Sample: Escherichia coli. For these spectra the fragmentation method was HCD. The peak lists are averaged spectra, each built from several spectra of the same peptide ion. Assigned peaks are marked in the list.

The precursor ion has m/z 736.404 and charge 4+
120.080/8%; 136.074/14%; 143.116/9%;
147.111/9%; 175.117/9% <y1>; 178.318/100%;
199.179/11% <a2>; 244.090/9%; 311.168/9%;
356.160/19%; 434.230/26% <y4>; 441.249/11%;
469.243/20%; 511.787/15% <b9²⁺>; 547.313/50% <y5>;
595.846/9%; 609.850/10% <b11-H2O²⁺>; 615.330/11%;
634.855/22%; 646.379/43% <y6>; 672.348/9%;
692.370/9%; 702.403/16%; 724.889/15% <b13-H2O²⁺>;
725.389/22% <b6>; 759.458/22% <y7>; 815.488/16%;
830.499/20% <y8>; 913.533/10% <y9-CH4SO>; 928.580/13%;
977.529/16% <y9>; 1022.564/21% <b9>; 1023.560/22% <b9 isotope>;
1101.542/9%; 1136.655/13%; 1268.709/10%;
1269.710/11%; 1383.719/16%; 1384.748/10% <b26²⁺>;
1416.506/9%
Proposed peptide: ILLM(ox)HTPTVLTETVADTLM(ox)ALVLSTAR (fairly high, 90%)
Molecular formula: C129H224N32O41S2
Bond coverage: 9 of 26
From protein: Glyoxylate/hydroxypyruvate reductase B (ghrB, P37666)
Position in protein: 90-116
Taxon: Escherichia coli